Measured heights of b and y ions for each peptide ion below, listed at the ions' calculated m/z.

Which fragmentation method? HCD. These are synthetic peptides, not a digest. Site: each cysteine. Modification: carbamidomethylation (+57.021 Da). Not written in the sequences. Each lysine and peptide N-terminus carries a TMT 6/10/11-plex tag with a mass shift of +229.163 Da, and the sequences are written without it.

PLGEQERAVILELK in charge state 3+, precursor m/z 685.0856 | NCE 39
  {376.276, 100} y1
  {440.307, 21} b2
  {489.360, 64} y2
  {497.328, 9} b3
  {520.290, 48} b7 2+
  {555.809, 9} b8 2+
  {585.892, 32} y8 2+
  {605.343, 24} b9 2+
  {618.402, 53} y3
  {661.885, 20} b10 2+
  {714.443, 37} y10 2+
  {718.427, 13} b11 2+
  {731.486, 55} y4
  {754.430, 21} b5
  {778.964, 6} y11 2+
  {782.948, 42} b12 2+
  {807.475, 24} y12 2+
  {839.490, 20} b13 2+
  {844.570, 34} y5
  {864.017, 36} y13 2+
  {883.472, 17} b6
  {943.639, 10} y6
  {1014.676, 14} y7

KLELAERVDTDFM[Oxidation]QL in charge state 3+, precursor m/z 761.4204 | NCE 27
  {132.102, 8} y1
  {260.160, 53} y2
  {294.218, 8} b1 2+
  {350.760, 5} b2 2+
  {407.196, 20} y3
  {415.281, 35} b3 2+
  {471.823, 15} b4 2+
  {507.342, 8} b5 2+
  {554.264, 8} y4
  {571.863, 10} b6 2+
  {587.428, 3} b1
  {649.913, 12} b7 2+
  {699.448, 8} b8 2+
  {756.961, 55} b9 2+
  {770.339, 5} y6
  {807.485, 10} b10 2+
  {864.998, 73} b11 2+
  {938.533, 60} b12 2+
  {1012.050, 100} b13 2+
  {1076.080, 12} b14 2+

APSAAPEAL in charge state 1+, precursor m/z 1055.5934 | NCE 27
  {301.207, 23} b1
  {398.260, 2} b2
  {429.234, 19} y4
  {485.292, 7} b3
  {500.271, 3} y5
  {556.329, 28} b4
  {627.366, 100} b5
  {724.419, 2} b6
  {755.393, 38} y8
  {853.462, 14} b7
  {924.499, 17} b8

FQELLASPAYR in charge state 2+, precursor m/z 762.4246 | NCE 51
  {175.119, 55} y1
  {297.156, 1} y5 2+
  {338.182, 3} y2
  {377.239, 45} b1
  {409.219, 2} y3
  {505.297, 49} b2
  {593.304, 4} y5
  {634.340, 100} b3
  {664.341, 4} y6
  {747.424, 40} b4
  {777.425, 2} y7
  {860.508, 10} b5
  {890.509, 2} y8
  {931.545, 3} b6

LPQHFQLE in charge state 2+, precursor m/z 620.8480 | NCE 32
  {148.060, 5} y1
  {261.145, 5} y2
  {343.254, 13} b1
  {353.216, 56} b4 2+
  {389.203, 6} y3
  {426.750, 41} b5 2+
  {490.779, 100} b6 2+
  {536.271, 2} y4
  {547.321, 20} b7 2+
  {568.366, 34} b3
  {673.330, 3} y5
  {705.424, 22} b4
  {852.493, 11} b5
  {898.442, 2} y7
  {980.552, 1} b6

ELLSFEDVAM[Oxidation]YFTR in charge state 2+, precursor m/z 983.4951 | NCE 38
  {175.119, 34} y1
  {276.167, 6} y2
  {359.213, 100} b1
  {423.235, 7} y3
  {472.297, 74} b2
  {585.381, 46} b3
  {586.298, 10} y4
  {672.413, 25} b4
  {804.392, 1} y13 2+
  {819.481, 9} b5
  {903.439, 4} y7
  {948.524, 10} b6
  {1018.466, 1} y8
  {1063.551, 36} b7
  {1162.619, 10} b8
  {1233.656, 8} b9
  {1543.755, 7} b11

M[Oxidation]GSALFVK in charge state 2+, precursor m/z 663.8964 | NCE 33
  {376.276, 100} y1
  {377.206, 30} b1
  {434.227, 6} b2
  {475.344, 42} y2
  {521.259, 11} b3
  {592.296, 20} b4
  {622.413, 59} y3
  {705.380, 26} b5
  {735.497, 37} y4
  {806.534, 27} y5
  {852.449, 22} b6
  {893.566, 13} y6
  {950.587, 51} y7
  {951.517, 37} b7

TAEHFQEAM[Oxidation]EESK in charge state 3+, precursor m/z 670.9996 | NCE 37
  {331.218, 4} b1
  {334.682, 100} b4 2+
  {376.276, 19} y1
  {402.255, 8} b2
  {408.216, 34} b5 2+
  {434.718, 2} y5 2+
  {463.308, 51} y2
  {472.245, 60} b6 2+
  {531.298, 89} b3
  {536.767, 59} b7 2+
  {572.285, 33} b8 2+
  {592.350, 41} y3
  {645.803, 6} b9 2+
  {668.357, 78} b4
  {710.324, 3} b10 2+
  {721.393, 43} y4
  {815.425, 25} b5
  {868.428, 10} y5
  {939.465, 9} y6
  {943.484, 8} b6
  {1068.508, 5} y7
  {1072.526, 6} b7
  {1143.563, 4} b8
  {1196.567, 2} y8

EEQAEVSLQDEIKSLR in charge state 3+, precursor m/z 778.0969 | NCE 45
  {175.119, 56} y1
  {288.203, 9} y2
  {359.213, 48} b1
  {366.750, 2} y4 2+
  {375.235, 13} y3
  {423.292, 8} y5 2+
  {487.813, 19} y6 2+
  {488.255, 55} b2
  {545.327, 2} y7 2+
  {609.356, 2} y8 2+
  {616.314, 87} b3
  {665.898, 2} y9 2+
  {687.351, 69} b4
  {709.414, 3} y10 2+
  {732.493, 8} y4
  {758.948, 1} y11 2+
  {816.394, 100} b5
  {823.470, 1} y12 2+
  {845.577, 11} y5
  {915.462, 25} b6
  {1002.494, 18} b7
  {1079.586, 2} b15 2+
  {1089.646, 12} y7
  {1115.578, 3} b8
  {1217.705, 9} y8
  {1330.789, 6} y9
  {1358.664, 5} b10
  {1417.821, 13} y10
  {1487.706, 2} b11
  {1516.890, 5} y11
  {1645.932, 2} y12
  {1716.969, 2} y13

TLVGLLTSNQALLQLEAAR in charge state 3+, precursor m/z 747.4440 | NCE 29
  {175.119, 17} y1
  {246.156, 11} y2
  {317.193, 27} y3
  {331.218, 3} b1
  {344.193, 1} y6 2+
  {400.735, 2} y7 2+
  {444.302, 8} b2
  {446.236, 29} y4
  {543.370, 23} b3
  {559.320, 38} y5
  {600.392, 38} b4
  {687.378, 67} y6
  {713.476, 100} b5
  {800.462, 95} y7
  {826.560, 84} b6
  {913.547, 88} y8
  {927.608, 40} b7
  {984.584, 75} y9
  {1014.640, 15} b8
  {1112.642, 22} y10
  {1128.683, 9} b9
  {1226.685, 16} y11
  {1256.741, 7} b10
  {1313.717, 11} y12
  {1327.778, 9} b11
  {1414.765, 8} y13
  {1440.862, 6} b12
  {1553.946, 4} b13